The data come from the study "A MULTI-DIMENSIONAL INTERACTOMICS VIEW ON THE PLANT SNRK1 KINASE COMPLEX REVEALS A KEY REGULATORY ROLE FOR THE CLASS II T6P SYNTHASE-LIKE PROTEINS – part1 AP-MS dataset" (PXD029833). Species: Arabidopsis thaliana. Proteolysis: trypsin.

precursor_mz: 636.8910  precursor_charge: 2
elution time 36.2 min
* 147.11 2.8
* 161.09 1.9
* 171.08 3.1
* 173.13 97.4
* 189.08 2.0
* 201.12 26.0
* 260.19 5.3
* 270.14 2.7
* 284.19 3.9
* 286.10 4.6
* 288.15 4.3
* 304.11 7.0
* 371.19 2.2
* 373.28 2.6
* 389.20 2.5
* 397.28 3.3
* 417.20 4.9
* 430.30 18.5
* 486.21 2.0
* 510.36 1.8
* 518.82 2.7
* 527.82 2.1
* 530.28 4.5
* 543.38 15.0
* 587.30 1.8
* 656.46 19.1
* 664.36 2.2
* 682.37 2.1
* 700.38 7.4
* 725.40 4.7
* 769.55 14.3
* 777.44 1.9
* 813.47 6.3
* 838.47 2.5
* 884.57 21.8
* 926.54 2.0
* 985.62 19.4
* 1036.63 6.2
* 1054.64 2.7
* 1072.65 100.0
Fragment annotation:
1072.65,y10
173.13,a2
201.12,b2
884.57,y8
985.62,y9
656.46,y6
430.30,y4
543.38,y5
769.55,y7
304.11,internal-STD
260.19,y2
417.20,internal-ISTD
286.10,internal-STD-H2O
288.15,b3
284.19,internal-LLG
397.28,internal-ILLG
171.08,internal-ST-H2O
147.11,y1
1054.64,y10-H2O
270.14,b3-H2O
373.28,y3
389.20,b4
371.19,b4-H2O
527.82,y10-H2O^2
486.21,b5-H2O
189.08,internal-ST
161.09,internal-ST-CO
ID: SISTDILLGLLK
Confidence: 0.99
Calculated mass: 1271.7701 Da
Share of listed intensity explained: 89%
Backbone bonds with an ion: 10 of 11
Taxon: Arabidopsis thaliana
Measured neutral mass: 1271.767 Da
Residues the ladder does not order: S1-I2